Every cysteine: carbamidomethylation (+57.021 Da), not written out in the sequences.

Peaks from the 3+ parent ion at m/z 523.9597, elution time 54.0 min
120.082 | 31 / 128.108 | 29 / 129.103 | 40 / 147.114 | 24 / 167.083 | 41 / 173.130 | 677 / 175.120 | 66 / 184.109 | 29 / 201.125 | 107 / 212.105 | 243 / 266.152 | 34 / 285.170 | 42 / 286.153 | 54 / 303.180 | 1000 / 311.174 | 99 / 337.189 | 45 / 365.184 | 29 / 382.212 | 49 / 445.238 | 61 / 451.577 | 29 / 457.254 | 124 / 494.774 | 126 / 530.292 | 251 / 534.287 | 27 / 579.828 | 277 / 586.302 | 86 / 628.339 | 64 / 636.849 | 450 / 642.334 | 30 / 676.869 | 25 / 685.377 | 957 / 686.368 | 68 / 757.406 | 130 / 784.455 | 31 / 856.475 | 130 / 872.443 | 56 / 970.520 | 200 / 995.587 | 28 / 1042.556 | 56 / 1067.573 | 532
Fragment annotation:
175.12	y1
303.18	y2
586.30	y5
445.24	y7^2
494.77	y8^2
530.29	y9^2
579.83	y10^2
636.85	y11^2
685.38	y12^2
457.25	y12^3
201.13	b2
285.17	y2-H2O
286.15	y2-NH3
872.44	y7-NH3
1042.56	y9-NH3
628.34	y11-NH3^2
676.87	y12-NH3^2
173.13	a2
184.11	int PN-CO
212.11	int PN
311.17	int PNV
382.21	int PNVA
120.08	F immonium
Candidates, best first:
  SIPNVAVFRPADQR: 0.99
Modified residues: none | Elemental formula: C69H112N22O20 | Intensity explained: 77% | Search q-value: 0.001 | Precursor neutral mass: 1568.857 Da

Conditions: The digest was prepared with trypsin. Fragmentation by HCD; spectra measured on Orbitrap Fusion Lumos.